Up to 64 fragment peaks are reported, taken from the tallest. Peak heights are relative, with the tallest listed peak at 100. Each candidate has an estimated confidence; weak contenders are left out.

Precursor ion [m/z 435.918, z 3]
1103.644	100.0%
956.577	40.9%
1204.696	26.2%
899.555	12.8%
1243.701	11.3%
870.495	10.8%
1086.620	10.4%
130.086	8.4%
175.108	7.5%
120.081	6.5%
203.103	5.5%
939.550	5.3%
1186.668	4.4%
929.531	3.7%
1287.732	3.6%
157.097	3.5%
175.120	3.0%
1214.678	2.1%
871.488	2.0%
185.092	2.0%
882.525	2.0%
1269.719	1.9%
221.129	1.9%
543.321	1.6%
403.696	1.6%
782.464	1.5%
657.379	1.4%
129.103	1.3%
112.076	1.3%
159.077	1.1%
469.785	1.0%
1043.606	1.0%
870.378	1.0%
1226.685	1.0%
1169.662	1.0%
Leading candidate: TTFGPKSQRKR
Confidence in the match: 99%
Calculated mass: 1304.7313 Da
Matched intensity: 78%
Cleavages seen: 5 of 10
Protein match: Nucleolar GTP-binding protein 2 (GNL2, Q13823)
Observed mass: 1304.732 Da
What each peak is: y9+ 1103.644; y8+ 956.577; y10+ 1204.696; y7+ 899.555; y9-NH3+ 1086.620; a2+ 175.108; immonium F 120.081; b2+ 203.103; y8-NH3+ 939.550; y1+ 175.120; b2-H2O+ 185.092; y7-NH3+ 882.525; y9-H2O++ 543.321; y5-NH3+ 657.379; y8-H2O++ 469.785

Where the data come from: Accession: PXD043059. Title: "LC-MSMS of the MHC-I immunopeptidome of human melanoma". Organism(s): Homo sapiens. The sample: extract: MHC class I immunoprecipitated peptides. Which protease was used? None; the peptides were measured undigested. Mass spectrometer: orbitrap.